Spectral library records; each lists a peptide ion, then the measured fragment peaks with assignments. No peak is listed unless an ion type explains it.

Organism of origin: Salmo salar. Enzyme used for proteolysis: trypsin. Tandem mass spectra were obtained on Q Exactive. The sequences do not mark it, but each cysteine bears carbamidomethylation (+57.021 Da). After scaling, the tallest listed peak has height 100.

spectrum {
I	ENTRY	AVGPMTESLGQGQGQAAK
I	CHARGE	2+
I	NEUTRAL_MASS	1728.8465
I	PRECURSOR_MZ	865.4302
Mass|norm. int. %|label
289.186|19|y3
474.266|29|y5
659.347|56|y7
770.374|8|y8-NH3
827.404|8|y9-NH3
844.425|100|y9
957.512|33|y10
1044.542|62|y11
1173.590|24|y12
1274.639|30|y13
1405.661|6|y14
1559.745|6|y16
}
ID confidence: 0.99

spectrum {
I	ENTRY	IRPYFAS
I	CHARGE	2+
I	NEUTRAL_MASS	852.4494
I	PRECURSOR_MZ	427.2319
Mass|norm. int. %|label
159.076|12|y2-H2O
177.086|16|y2
233.127|22|int PY-CO
253.164|60|b2-NH3
261.123|18|int PY
270.190|30|b2
367.240|3|b3
408.189|9|int PYF
502.310|25|a4
513.277|2|b4-NH3
530.305|61|b4
649.378|100|a5
677.373|77|b5
720.415|50|a6
748.404|21|b6
}
ID confidence: 0.98